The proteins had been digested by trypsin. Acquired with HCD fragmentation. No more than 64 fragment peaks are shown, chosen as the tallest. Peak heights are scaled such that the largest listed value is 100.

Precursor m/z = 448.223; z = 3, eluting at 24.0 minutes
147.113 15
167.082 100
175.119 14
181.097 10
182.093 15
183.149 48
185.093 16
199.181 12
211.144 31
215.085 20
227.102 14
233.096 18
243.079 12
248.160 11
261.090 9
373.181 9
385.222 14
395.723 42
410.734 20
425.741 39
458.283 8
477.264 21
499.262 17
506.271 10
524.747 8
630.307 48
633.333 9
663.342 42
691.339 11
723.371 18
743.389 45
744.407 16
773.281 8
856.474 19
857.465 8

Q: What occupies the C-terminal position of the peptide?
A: Lysine, written K.

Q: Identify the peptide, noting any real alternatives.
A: {"EMEPLIMNHTK": 0.99}

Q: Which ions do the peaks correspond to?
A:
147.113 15 y(1)
167.082 100 ?
175.119 14 ?
181.097 10 ?
182.093 15 ?
183.149 48 ?
185.093 16 ?
199.181 12 ?
211.144 31 ?
215.085 20 ?
227.102 14 ?
233.096 18 a(2)
243.079 12 b(2)-H2O
248.160 11 y(2)
261.090 9 b(2)
373.181 9 ?
385.222 14 y(3)
395.723 42 ?
410.734 20 ?
425.741 39 ?
458.283 8 ?
477.264 21 y(8)++
499.262 17 y(4)
506.271 10 ?
524.747 8 ?
630.307 48 y(5)
633.333 9 ?
663.342 42 ?
691.339 11 ?
723.371 18 ?
743.389 45 y(6)
744.407 16 ?
773.281 8 ?
856.474 19 y(7)
857.465 8 ?

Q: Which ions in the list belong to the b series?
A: b2.

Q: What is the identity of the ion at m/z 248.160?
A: Peak at m/z 248.160, assigned y(2): the last 2 residues (TK), charge 1+.